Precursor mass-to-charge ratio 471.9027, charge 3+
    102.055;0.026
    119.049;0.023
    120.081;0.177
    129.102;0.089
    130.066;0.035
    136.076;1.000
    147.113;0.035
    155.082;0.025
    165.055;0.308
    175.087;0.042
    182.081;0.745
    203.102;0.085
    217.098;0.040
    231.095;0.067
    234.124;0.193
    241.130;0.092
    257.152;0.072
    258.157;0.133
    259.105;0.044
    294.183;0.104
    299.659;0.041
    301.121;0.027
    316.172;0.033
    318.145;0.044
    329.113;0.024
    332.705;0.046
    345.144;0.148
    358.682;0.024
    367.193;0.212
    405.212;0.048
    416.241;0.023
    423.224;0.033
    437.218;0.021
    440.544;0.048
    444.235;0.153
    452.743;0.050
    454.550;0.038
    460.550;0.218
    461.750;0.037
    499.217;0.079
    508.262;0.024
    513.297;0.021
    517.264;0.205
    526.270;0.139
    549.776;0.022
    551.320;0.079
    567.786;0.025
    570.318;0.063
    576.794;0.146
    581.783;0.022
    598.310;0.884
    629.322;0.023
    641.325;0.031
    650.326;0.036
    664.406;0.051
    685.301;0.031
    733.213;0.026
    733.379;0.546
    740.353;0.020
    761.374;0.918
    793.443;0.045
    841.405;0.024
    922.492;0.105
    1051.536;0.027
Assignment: NFTEEELKEFK
Posterior probability: 0.99
Modifications: none
Chemical formula: C64H96N14O22
Theoretical neutral mass: 1412.6824 Da
Share of listed intensity explained: 21%
From protein: Dissimilatory sulfite reductase alpha subunit (SAMN02745219_00872, A0A1M6D9M2)
Residues: 26-36
Measured neutral mass: 1412.686 Da
Fragment ions:
147.113  y_1
294.183  y_2
423.224  y_3
551.320  y_4
664.406  y_5
332.705  y_5²⁺
793.443  y_6
922.492  y_7
461.750  y_7²⁺
1051.536  y_8
526.270  y_8²⁺
576.794  y_9²⁺
650.326  y_10²⁺
129.102  y_1-H2O
405.212  y_3-H2O
452.743  y_7-H2O²⁺
517.264  y_8-H2O²⁺
567.786  y_9-H2O²⁺
641.325  y_10-H2O²⁺
234.124  a_2
102.055  immonium E
120.081  immonium F

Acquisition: Conditions of this sample: organism: Desulfofundulus kuznetsovii; strain: TPOSR; material: cells; genotype: wild type; treatment: electron donor: lactate (control); dose: 20 mM; time: mid-exponential phase; setting: 55 °C. Protease for the digest: trypsin. The instrument was Orbitrap Exploris 480, and the fragmentation method was HCD.